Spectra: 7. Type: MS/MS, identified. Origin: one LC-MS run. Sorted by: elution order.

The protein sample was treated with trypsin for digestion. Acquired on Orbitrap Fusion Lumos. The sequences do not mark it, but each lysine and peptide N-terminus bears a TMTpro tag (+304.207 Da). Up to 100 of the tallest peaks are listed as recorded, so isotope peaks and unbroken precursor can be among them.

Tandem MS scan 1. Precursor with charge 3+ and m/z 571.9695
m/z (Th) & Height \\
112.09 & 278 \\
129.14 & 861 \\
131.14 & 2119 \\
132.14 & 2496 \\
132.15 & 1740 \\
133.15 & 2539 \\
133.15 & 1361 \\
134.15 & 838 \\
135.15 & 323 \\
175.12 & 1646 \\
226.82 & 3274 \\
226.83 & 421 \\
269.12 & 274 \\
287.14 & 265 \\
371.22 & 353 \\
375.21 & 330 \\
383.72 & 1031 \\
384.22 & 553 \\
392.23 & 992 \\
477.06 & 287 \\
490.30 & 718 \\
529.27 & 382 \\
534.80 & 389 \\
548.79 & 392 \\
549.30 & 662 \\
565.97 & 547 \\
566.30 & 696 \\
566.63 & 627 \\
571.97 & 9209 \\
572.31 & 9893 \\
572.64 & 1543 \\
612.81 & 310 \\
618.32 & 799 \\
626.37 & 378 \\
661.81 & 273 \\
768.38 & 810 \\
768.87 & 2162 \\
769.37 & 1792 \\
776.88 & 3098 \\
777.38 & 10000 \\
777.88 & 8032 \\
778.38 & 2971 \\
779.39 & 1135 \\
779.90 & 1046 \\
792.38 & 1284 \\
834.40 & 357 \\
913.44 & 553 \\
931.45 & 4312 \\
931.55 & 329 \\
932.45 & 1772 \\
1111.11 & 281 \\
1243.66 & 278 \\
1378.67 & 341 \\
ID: ANHRPSELSGGER, probability 90%
Calculated mass: 1712.8879 Da
Cleavages seen: 5 of 12
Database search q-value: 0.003
Observed mass: 1712.887 Da
Annotation:
175.12: y(1)
618.32: y(6)
834.40: y(8)
931.45: y(9)
612.81: y(11)^2
490.30: b(2)
392.23: b(4)^2
548.79: b(7)^2
287.14: y(2)-NH3
913.44: y(9)-H2O
383.72: b(4)-NH3^2
565.97: precursor-H2O^3
566.30: precursor-NH3^3
571.97: precursor^3
112.09: immonium R-NH3
129.14: reporter ion
131.14: reporter ion
132.14: reporter ion
132.15: reporter ion
133.15: reporter ion
133.15: reporter ion
134.15: reporter ion
135.15: reporter ion
384.22: b(4)-NH3^2 isotope
566.63: precursor-NH3^3 isotope
572.31: precursor^3 isotope
572.64: precursor^3 2nd isotope
932.45: y(9) isotope

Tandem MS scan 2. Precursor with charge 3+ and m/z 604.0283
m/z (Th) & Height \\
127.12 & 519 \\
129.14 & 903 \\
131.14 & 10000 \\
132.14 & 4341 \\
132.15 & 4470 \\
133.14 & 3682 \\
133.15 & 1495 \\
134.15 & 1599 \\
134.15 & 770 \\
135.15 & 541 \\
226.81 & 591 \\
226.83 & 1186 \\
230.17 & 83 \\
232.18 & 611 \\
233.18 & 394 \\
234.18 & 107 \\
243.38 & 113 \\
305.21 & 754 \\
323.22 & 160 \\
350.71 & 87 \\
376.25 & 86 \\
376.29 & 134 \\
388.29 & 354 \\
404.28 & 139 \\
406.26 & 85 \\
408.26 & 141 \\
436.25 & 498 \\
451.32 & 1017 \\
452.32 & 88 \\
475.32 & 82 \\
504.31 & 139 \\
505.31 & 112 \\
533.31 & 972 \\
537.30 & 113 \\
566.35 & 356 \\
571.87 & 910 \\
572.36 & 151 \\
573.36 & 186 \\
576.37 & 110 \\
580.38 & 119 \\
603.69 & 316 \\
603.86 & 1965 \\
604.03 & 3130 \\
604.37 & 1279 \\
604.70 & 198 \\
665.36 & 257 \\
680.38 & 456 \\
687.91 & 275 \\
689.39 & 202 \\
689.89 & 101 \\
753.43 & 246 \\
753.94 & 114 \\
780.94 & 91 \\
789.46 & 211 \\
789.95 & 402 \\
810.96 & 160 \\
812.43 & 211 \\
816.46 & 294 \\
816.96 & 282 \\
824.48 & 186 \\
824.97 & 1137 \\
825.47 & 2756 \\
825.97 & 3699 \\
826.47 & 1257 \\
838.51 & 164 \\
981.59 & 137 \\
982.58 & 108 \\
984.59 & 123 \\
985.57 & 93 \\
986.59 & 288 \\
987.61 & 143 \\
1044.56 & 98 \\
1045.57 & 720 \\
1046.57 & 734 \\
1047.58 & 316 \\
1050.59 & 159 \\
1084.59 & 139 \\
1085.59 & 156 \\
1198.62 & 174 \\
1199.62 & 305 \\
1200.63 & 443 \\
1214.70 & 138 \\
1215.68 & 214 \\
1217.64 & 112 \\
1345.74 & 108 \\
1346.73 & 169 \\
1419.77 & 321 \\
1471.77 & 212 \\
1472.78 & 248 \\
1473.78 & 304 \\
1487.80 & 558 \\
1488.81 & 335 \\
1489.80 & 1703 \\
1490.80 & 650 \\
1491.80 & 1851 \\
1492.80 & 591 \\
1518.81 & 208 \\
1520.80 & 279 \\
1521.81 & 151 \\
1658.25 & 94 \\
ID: MTQFKDK, probability 90%
Calculated mass: 1809.0640 Da
Cleavages seen: 6 of 6
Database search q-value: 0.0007
Observed mass: 1809.063 Da
Annotation:
451.32: y(1)
566.35: y(2)
573.36: y(4)^2
687.91: y(6)^2
436.25: b(1)
537.30: b(2)
665.36: b(3)
812.43: b(4)
680.38: b(6)^2
408.26: a(1)
604.03: precursor^3
305.21: intact tag
127.12: reporter ion
129.14: reporter ion
131.14: reporter ion
132.14: reporter ion
132.15: reporter ion
133.14: reporter ion
133.15: reporter ion
134.15: reporter ion
134.15: reporter ion
135.15: reporter ion
452.32: y(1) isotope
604.37: precursor^3 isotope
604.70: precursor^3 2nd isotope

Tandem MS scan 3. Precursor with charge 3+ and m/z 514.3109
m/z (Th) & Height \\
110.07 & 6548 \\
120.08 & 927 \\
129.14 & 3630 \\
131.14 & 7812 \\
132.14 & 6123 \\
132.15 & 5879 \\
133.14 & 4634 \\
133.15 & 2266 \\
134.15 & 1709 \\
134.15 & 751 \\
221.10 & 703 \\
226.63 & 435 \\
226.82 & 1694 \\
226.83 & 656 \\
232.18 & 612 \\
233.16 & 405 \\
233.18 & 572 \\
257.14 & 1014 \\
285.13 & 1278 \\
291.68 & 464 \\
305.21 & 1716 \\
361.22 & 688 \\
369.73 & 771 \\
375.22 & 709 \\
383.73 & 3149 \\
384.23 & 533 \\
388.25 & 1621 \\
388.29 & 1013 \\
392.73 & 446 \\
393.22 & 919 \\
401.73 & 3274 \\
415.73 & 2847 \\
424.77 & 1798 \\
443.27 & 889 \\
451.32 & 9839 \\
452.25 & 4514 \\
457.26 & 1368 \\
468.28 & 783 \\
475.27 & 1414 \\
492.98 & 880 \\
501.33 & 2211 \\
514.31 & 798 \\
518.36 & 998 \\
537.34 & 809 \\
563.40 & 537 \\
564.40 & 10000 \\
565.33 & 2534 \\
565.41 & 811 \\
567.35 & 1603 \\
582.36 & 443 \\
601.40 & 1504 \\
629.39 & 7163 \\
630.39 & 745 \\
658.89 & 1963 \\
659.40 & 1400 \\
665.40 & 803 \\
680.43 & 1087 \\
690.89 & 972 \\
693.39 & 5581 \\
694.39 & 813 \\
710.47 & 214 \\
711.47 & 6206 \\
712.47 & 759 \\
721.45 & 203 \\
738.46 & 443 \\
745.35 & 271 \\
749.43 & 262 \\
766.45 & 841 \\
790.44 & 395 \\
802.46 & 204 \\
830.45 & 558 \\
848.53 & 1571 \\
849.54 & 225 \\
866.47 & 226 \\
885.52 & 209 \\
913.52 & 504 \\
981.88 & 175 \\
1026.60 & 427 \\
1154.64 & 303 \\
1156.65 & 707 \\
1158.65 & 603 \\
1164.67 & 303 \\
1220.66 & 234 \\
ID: M(ox)LQHFIK, probability 99%
Calculated mass: 1539.9093 Da
Cleavages seen: 6 of 6
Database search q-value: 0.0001
Observed mass: 1539.911 Da
Annotation:
451.32: y(1)
564.40: y(2)
711.47: y(3)
848.53: y(4)
424.77: y(4)^2
452.25: b(1)
565.33: b(2)
693.39: b(3)
830.45: b(4)
415.73: b(4)^2
501.33: b(2)-CH4SO
629.39: b(3)-CH4SO
766.45: b(4)-CH4SO
913.52: b(5)-CH4SO
1026.60: b(6)-CH4SO
537.34: a(2)
665.40: a(3)
802.46: a(4)
492.98: precursor-CH4SO^3
514.31: precursor^3
257.14: internal HF-CO
285.13: internal HF
110.07: immonium H
120.08: immonium F
305.21: intact tag
129.14: reporter ion
131.14: reporter ion
132.14: reporter ion
132.15: reporter ion
133.14: reporter ion
133.15: reporter ion
134.15: reporter ion
134.15: reporter ion
565.41: y(2) isotope
630.39: b(3)-CH4SO isotope
694.39: b(3) isotope
712.47: y(3) isotope
849.54: y(4) isotope

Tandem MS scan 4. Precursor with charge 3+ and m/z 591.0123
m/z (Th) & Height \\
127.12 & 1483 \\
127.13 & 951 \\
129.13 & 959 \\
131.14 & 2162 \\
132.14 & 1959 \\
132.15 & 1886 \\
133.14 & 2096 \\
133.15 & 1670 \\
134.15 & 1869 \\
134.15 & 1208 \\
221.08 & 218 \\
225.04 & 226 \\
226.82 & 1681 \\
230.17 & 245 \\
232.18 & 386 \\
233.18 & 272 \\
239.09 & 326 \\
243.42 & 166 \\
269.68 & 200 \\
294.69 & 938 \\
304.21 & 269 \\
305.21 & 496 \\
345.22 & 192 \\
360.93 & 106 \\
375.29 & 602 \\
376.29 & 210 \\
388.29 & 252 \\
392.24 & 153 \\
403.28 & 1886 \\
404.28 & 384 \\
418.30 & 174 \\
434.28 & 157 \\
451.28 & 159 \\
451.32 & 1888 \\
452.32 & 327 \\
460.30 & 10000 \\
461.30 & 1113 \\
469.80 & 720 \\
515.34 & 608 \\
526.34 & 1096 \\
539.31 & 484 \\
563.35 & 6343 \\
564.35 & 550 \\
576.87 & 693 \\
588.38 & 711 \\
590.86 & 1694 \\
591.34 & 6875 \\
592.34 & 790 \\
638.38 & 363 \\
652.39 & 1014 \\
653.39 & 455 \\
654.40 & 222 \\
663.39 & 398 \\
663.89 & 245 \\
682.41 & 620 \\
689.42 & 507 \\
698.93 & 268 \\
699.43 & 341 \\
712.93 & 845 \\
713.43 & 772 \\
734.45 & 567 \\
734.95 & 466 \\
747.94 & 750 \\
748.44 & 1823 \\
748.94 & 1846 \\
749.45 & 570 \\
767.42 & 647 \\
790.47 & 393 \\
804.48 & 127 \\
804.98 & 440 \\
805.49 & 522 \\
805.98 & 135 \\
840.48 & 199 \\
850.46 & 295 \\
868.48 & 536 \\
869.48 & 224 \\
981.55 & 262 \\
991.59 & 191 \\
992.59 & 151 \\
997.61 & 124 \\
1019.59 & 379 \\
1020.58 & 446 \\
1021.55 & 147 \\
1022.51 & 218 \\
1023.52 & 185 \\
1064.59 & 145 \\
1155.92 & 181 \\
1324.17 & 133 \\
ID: SFVETLTTHK, probability 99%
Calculated mass: 1770.0173 Da
Cleavages seen: 9 of 9
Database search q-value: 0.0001
Observed mass: 1770.015 Da
Annotation:
451.32: y(1)
588.38: y(2)
294.69: y(2)^2
689.42: y(3)
345.22: y(3)^2
790.47: y(4)
392.24: b(1)
539.31: b(2)
638.38: b(3)
767.42: b(4)
868.48: b(5)
981.55: b(6)
850.46: b(5)-H2O
1064.59: b(7)-H2O
840.48: a(5)
305.21: intact tag
127.12: reporter ion
127.13: reporter ion
129.13: reporter ion
131.14: reporter ion
132.14: reporter ion
132.15: reporter ion
133.14: reporter ion
133.15: reporter ion
134.15: reporter ion
134.15: reporter ion
452.32: y(1) isotope
869.48: b(5) isotope

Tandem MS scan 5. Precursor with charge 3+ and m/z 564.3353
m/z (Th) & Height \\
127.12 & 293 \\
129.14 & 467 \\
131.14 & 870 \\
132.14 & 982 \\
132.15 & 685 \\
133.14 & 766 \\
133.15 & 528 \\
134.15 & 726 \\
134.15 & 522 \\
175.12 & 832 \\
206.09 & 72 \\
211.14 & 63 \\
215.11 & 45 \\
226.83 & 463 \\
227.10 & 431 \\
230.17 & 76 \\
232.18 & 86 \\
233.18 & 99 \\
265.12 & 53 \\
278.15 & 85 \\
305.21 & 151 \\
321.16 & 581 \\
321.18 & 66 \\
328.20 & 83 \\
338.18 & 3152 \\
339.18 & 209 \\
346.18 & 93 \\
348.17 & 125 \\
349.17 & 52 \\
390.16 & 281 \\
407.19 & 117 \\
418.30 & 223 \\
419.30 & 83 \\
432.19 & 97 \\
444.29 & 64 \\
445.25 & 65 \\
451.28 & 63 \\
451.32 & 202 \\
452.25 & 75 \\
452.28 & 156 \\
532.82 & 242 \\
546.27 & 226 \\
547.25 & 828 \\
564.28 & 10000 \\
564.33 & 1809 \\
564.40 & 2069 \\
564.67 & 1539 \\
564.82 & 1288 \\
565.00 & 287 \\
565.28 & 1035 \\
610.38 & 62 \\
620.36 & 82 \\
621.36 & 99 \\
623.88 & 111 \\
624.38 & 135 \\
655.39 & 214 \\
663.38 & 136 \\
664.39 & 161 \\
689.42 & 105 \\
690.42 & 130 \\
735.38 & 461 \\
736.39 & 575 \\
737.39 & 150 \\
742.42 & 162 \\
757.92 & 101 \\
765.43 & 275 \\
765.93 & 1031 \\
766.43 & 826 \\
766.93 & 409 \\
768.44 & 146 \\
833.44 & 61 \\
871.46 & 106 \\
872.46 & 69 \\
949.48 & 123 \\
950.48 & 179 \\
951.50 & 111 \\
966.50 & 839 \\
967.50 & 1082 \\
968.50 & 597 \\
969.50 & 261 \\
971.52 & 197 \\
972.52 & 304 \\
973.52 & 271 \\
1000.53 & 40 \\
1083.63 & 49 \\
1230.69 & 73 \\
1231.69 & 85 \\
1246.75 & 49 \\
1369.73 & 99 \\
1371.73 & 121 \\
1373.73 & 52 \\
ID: RFVLESPLVNGR, probability 90%
Calculated mass: 1689.9851 Da
Cleavages seen: 8 of 11
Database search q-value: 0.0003
Observed mass: 1689.984 Da
Annotation:
175.12: y(1)
346.18: y(3)
445.25: y(4)
655.39: y(6)
328.20: y(6)^2
742.42: y(7)
871.46: y(8)
1083.63: y(10)
1230.69: y(11)
1246.75: b(8)
623.88: b(8)^2
215.11: y(2)-NH3
690.42: b(3)-NH3
305.21: intact tag
127.12: reporter ion
129.14: reporter ion
131.14: reporter ion
132.14: reporter ion
132.15: reporter ion
133.14: reporter ion
133.15: reporter ion
134.15: reporter ion
134.15: reporter ion
624.38: b(8)^2 isotope
872.46: y(8) isotope
1231.69: y(11) isotope

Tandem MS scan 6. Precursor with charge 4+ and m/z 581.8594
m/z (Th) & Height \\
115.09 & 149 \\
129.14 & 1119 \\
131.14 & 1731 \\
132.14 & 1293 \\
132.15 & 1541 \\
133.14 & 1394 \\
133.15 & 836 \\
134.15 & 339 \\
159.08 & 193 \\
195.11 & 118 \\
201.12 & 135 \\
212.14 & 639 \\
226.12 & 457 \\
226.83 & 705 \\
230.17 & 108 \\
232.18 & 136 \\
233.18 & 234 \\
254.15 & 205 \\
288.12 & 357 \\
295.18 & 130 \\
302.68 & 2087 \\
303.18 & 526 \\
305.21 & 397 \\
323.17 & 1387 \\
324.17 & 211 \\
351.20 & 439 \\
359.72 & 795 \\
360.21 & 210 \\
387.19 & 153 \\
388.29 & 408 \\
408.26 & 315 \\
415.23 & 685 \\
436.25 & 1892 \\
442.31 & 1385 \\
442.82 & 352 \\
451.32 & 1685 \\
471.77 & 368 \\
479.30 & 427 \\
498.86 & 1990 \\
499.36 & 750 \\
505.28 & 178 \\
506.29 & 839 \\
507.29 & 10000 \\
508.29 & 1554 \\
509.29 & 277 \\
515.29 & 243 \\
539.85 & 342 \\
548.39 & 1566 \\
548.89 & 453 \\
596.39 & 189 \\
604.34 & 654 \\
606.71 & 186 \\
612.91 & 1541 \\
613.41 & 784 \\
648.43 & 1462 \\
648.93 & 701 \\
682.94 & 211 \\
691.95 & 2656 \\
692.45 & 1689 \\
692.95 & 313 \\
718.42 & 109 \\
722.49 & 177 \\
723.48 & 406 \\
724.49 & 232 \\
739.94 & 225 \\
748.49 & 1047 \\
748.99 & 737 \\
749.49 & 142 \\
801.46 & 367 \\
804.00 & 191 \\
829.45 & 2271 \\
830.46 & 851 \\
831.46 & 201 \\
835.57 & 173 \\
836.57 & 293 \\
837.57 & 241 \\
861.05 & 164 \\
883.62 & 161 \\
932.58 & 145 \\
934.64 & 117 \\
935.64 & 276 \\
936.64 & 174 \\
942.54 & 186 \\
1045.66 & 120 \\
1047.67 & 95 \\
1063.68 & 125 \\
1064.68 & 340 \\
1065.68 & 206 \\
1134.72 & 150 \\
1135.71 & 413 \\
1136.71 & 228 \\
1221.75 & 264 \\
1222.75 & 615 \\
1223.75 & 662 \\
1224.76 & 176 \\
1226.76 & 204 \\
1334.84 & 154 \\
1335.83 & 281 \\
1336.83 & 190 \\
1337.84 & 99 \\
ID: MAPPQISAEVLKK, probability 99%
Calculated mass: 2323.4119 Da
Cleavages seen: 11 of 12
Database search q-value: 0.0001
Observed mass: 2323.408 Da
Annotation:
451.32: y(1)
883.62: y(2)
442.31: y(2)^2
498.86: y(3)^2
548.39: y(4)^2
612.91: y(5)^2
648.43: y(6)^2
691.95: y(7)^2
748.49: y(8)^2
861.05: y(10)^2
606.71: y(11)^3
436.25: b(1)
507.29: b(2)
604.34: b(3)
829.45: b(5)
942.54: b(6)
682.94: y(7)-H2O^2
804.00: y(9)-NH3^2
408.26: a(1)
479.30: a(2)
801.46: a(5)
159.08: internal SA
195.11: internal PP
201.12: internal IS
226.12: internal PQ
288.12: internal SAE
323.17: internal PPQ
387.19: internal SAEV
305.21: intact tag
129.14: reporter ion
131.14: reporter ion
132.14: reporter ion
132.15: reporter ion
133.14: reporter ion
133.15: reporter ion
134.15: reporter ion
324.17: internal PPQ isotope
442.82: y(2)^2 isotope
499.36: y(3)^2 isotope
508.29: b(2) isotope
548.89: y(4)^2 isotope
613.41: y(5)^2 isotope
648.93: y(6)^2 isotope
692.45: y(7)^2 isotope
692.95: y(7)^2 2nd isotope
748.99: y(8)^2 isotope
749.49: y(8)^2 2nd isotope
830.46: b(5) isotope
831.46: b(5) 2nd isotope

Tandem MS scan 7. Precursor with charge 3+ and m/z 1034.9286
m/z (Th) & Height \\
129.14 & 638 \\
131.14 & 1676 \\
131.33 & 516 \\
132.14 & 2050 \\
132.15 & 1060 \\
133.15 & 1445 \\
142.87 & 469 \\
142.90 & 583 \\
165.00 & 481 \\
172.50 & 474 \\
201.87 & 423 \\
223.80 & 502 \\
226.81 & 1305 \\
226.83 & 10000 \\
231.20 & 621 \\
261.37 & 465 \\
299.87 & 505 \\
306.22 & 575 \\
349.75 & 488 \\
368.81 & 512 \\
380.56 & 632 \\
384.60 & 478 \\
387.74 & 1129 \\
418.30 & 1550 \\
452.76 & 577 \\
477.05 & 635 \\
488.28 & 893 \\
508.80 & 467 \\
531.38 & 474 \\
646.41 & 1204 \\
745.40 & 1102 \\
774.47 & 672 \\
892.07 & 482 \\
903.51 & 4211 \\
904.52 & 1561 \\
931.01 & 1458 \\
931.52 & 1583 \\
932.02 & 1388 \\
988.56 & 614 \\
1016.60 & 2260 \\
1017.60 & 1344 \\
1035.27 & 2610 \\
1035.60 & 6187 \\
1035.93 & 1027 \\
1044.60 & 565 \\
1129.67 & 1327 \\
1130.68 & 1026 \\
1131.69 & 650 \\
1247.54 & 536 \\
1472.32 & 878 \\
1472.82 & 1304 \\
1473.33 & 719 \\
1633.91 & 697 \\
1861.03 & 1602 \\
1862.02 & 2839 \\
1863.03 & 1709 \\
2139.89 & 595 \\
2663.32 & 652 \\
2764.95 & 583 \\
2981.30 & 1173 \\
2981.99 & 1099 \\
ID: IIDGAELLIPMAGLINKEDELAR, probability 90%
Calculated mass: 3101.7656 Da
Cleavages seen: 9 of 22
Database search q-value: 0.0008
Observed mass: 3101.764 Da
Annotation:
488.28: y(4)
1861.03: y(14)
931.01: y(14)^2
418.30: b(1)
531.38: b(2)
646.41: b(3)
774.47: b(5)
903.51: b(6)
1016.60: b(7)
1129.67: b(8)
129.14: reporter ion
131.14: reporter ion
132.14: reporter ion
132.15: reporter ion
133.15: reporter ion
904.52: b(6) isotope
931.52: y(14)^2 isotope
932.02: y(14)^2 2nd isotope
1017.60: b(7) isotope
1130.68: b(8) isotope
1131.69: b(8) 2nd isotope
1862.02: y(14) isotope
1863.03: y(14) 2nd isotope